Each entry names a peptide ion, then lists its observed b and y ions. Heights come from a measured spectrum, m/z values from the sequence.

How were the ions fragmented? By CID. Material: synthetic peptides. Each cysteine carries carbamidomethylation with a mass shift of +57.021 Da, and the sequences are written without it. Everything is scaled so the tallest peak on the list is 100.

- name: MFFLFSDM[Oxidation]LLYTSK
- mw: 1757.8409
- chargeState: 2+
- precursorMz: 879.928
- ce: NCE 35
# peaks
1073.518 : 100 "y9"
1220.587 : 97 "y10"
871.459 : 83 "y7"
498.256 : 81 "y4"
1261.600 : 68 "b10"
1424.663 : 43 "b11"
426.185 : 38 "b3"
740.873 : 35 "y12^2"
335.193 : 33 "y3"
686.337 : 27 "b5"
986.486 : 26 "y8"
1333.671 : 26 "y11"
611.340 : 25 "y5"
539.269 : 24 "b4"
1148.516 : 18 "b9"
610.797 : 14 "y10^2"
1525.711 : 14 "b12"
724.424 : 13 "y6"
1480.739 : 13 "y12"
814.407 : 9 "y13^2"
279.116 : 8 "b2"
773.369 : 7 "b6"
1035.431 : 7 "b8"
1612.743 : 3 "b13"
667.339 : 2 "y11^2"
888.396 : 2 "b7"
436.233 : 1 "y7^2"

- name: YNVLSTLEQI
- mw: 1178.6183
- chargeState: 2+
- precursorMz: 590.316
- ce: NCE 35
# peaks
690.367 : 100 "y6"
490.266 : 92 "b4"
502.287 : 60 "y4"
603.335 : 52 "y5"
1048.531 : 48 "b9"
577.298 : 45 "b5"
678.346 : 33 "b6"
389.203 : 30 "y3"
791.430 : 25 "b7"
920.472 : 23 "b8"
377.182 : 20 "b3"
803.451 : 18 "y7"
260.160 : 12 "y2"
902.519 : 10 "y8"
278.114 : 5 "b2"

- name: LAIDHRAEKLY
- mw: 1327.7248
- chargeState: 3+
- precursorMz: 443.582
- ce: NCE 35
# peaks
572.809 : 100 "y9^2"
458.754 : 48 "y7^2"
608.328 : 34 "y10^2"
516.267 : 23 "y8^2"
185.128 : 12 "b2"
413.239 : 10 "b4"
517.791 : 7 "b9^2"
423.260 : 5 "y3"
182.081 : 4 "y1"
550.298 : 3 "b5"
295.165 : 2 "y2"
298.213 : 2 "b3"
390.224 : 2 "y6^2"
353.703 : 1 "b6^2"
389.222 : 1 "b7^2"
623.340 : 1 "y5"

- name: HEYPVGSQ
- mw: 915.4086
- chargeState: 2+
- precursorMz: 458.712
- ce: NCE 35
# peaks
626.293 : 100 "b5"
770.347 : 79 "b7"
291.130 : 61 "y3"
147.076 : 32 "y1"
487.251 : 26 "y5"
683.315 : 26 "b6"
234.108 : 17 "y2"
385.677 : 14 "b7^2"
267.109 : 3 "b2"
342.161 : 3 "b6^2"
390.198 : 3 "y4"
430.172 : 2 "b3"
527.225 : 2 "b4"
650.314 : 1 "y6"

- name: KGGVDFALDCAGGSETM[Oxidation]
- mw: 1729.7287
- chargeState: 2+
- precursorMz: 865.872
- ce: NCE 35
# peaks
788.430 : 100 "b8"
1134.525 : 68 "b11"
943.313 : 67 "y9"
783.349 : 65 "b16^2"
903.457 : 53 "b9"
828.286 : 50 "y8"
675.346 : 45 "b7"
597.218 : 42 "y6"
1464.642 : 40 "b15"
604.309 : 30 "b6"
1127.434 : 30 "y11"
668.256 : 29 "y7"
1056.397 : 29 "y10"
1063.488 : 29 "b10"
1191.546 : 24 "b12"
1335.600 : 23 "b14"
457.241 : 22 "b5"
1274.503 : 21 "y12"
1248.568 : 20 "b13"
267.101 : 18 "y2"
1565.690 : 17 "b16"
732.825 : 13 "b15^2"
540.197 : 10 "y5"
342.214 : 9 "b4"
396.144 : 7 "y3"
483.176 : 7 "y4"
1389.530 : 6 "y13"
567.766 : 3 "b11^2"
596.277 : 3 "b12^2"
394.719 : 1 "b8^2"
1545.620 : 1 "y15"

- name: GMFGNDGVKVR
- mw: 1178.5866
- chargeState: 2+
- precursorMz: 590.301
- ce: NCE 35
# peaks
496.270 : 100 "y9^2"
558.372 : 42 "y5"
844.464 : 30 "y8"
422.735 : 18 "y8^2"
991.532 : 17 "y9"
402.282 : 16 "y3"
673.399 : 13 "y6"
787.442 : 11 "y7"
1005.482 : 8 "b10"
274.187 : 7 "y2"
561.790 : 6 "y10^2"
622.229 : 5 "b6"
394.225 : 4 "y7^2"
175.119 : 3 "y1"
501.351 : 3 "y4"
189.069 : 2 "b2"
336.138 : 2 "b3"
337.203 : 2 "y6^2"
778.319 : 2 "b8"
393.159 : 1 "b4"
906.414 : 1 "b9"

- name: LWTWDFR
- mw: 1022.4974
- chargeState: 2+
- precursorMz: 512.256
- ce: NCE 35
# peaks
724.341 : 100 "y5"
300.171 : 49 "b2"
623.294 : 15 "y4"
401.218 : 9 "b3"
322.187 : 5 "y2"
437.214 : 4 "y3"
702.325 : 3 "b5"
362.674 : 2 "y5^2"
455.714 : 2 "y6^2"
910.421 : 2 "y6"
175.119 : 1 "y1"
587.298 : 1 "b4"

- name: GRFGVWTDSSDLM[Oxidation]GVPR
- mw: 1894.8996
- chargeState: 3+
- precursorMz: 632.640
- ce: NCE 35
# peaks
812.875 : 100 "b15^2"
272.172 : 37 "y2"
803.408 : 24 "y7"
804.415 : 23 "b7"
734.830 : 14 "b13^2"
428.262 : 12 "y4"
575.297 : 11 "y5"
604.770 : 9 "b11^2"
661.312 : 8 "b12^2"
763.341 : 7 "b14^2"
547.257 : 5 "b10^2"
597.277 : 4 "y11^2"
688.381 : 4 "y6"
703.367 : 4 "b6"
344.694 : 3 "y6^2"
402.711 : 3 "b7^2"
460.225 : 3 "b8^2"
503.741 : 3 "b9^2"
517.288 : 3 "b5"
861.401 : 3 "b16^2"
890.440 : 3 "y8"
371.240 : 2 "y3"
489.240 : 2 "y9^2"
546.753 : 2 "y10^2"
690.317 : 2 "y12^2"
739.851 : 2 "y13^2"
919.442 : 2 "b8"
288.152 : 1 "y5^2"
445.724 : 1 "y8^2"
977.472 : 1 "y9"
1092.499 : 1 "y10"
1093.506 : 1 "b10"
1208.533 : 1 "b11"

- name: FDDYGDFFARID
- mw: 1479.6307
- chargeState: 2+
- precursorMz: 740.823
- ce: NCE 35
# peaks
617.762 : 100 "b10^2"
940.452 : 84 "y8"
674.304 : 71 "b11^2"
621.336 : 67 "y5"
474.267 : 51 "y4"
1234.516 : 47 "b10"
768.404 : 45 "y6"
713.241 : 42 "b6"
403.230 : 36 "y3"
860.310 : 30 "b7"
378.130 : 28 "b3"
1007.378 : 28 "b8"
1078.415 : 27 "b9"
883.431 : 25 "y7"
1218.543 : 25 "y10"
1103.516 : 23 "y9"
609.775 : 19 "y10^2"
598.214 : 14 "b5"
541.193 : 13 "b4"
263.103 : 11 "b2"
247.129 : 8 "y2"
552.261 : 7 "y9^2"
667.288 : 5 "y11^2"
1333.570 : 3 "y11"
470.730 : 1 "y8^2"

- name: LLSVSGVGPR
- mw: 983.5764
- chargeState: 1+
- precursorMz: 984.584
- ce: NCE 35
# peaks
758.416 : 100 "y8"
485.283 : 81 "y5"
671.383 : 79 "y7"
871.500 : 68 "y9"
572.315 : 55 "y6"
428.262 : 51 "y4"
656.398 : 45 "b7"
557.329 : 38 "b6"
810.472 : 36 "b9"
713.419 : 32 "b8"
329.193 : 26 "y3"
314.207 : 15 "b3"
413.276 : 15 "b4"
500.308 : 11 "b5"

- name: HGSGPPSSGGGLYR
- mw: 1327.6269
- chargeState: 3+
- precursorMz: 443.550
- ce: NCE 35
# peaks
622.331 : 100 "y6"
565.309 : 94 "y5"
355.185 : 50 "y7^2"
411.180 : 50 "b10^2"
339.141 : 44 "b4"
382.670 : 44 "b9^2"
496.233 : 44 "b12^2"
508.288 : 44 "y4"
310.643 : 31 "b7^2"
338.182 : 31 "y2"
620.279 : 25 "b7"
311.669 : 19 "y6^2"
709.363 : 19 "y7"
218.601 : 12 "b5^2"
267.127 : 12 "b6^2"
354.159 : 12 "b8^2"
436.194 : 12 "b5"
451.266 : 12 "y3"
577.765 : 12 "b13^2"
283.158 : 6 "y5^2"
707.311 : 6 "b8"

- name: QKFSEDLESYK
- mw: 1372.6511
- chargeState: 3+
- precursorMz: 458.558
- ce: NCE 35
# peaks
526.251 : 100 "y4"
397.208 : 57 "y3"
639.335 : 32 "y5"
754.362 : 29 "y6"
320.171 : 21 "y5^2"
368.169 : 18 "b6^2"
377.685 : 14 "y6^2"
424.711 : 14 "b7^2"
310.176 : 11 "y2"
559.256 : 11 "y9^2"
489.232 : 7 "b8^2"
614.280 : 7 "b10^2"
620.304 : 7 "b5"
623.304 : 7 "y10^2"
735.331 : 7 "b6"
147.113 : 4 "y1"

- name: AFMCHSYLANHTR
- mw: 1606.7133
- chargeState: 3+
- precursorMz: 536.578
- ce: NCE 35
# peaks
695.311 : 100 "y11^2"
629.791 : 56 "y10^2"
527.268 : 25 "y4"
598.306 : 24 "y5"
549.776 : 21 "y9^2"
711.390 : 19 "y6"
505.715 : 13 "b8^2"
219.113 : 10 "b2"
481.246 : 10 "y8^2"
413.226 : 9 "y3"
768.845 : 9 "y12^2"
449.173 : 6 "b7^2"
541.233 : 6 "b9^2"
897.338 : 6 "b7"
276.167 : 4 "y2"
299.656 : 4 "y5^2"
510.184 : 4 "b4"
666.784 : 4 "b11^2"
717.308 : 4 "b12^2"
961.485 : 4 "y8"
1010.422 : 4 "b8"
175.119 : 3 "y1"
264.138 : 3 "y4^2"
350.153 : 3 "b3"
356.198 : 3 "y6^2"
874.453 : 3 "y7"
1081.459 : 3 "b9"
437.730 : 1 "y7^2"
647.243 : 1 "b5"
734.275 : 1 "b6"

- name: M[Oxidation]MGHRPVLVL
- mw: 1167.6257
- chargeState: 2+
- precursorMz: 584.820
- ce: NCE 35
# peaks
519.273 : 100 "b9^2"
469.739 : 40 "b8^2"
629.265 : 6 "b5"
890.557 : 6 "y8"
938.470 : 6 "b8"
413.197 : 5 "b7^2"
473.164 : 5 "b4"
540.376 : 4 "y5"
445.782 : 3 "y8^2"
696.477 : 3 "y6"
825.386 : 3 "b7"
231.170 : 2 "y2"
511.302 : 2 "y9^2"
1037.538 : 2 "b9"
279.083 : 1 "b2"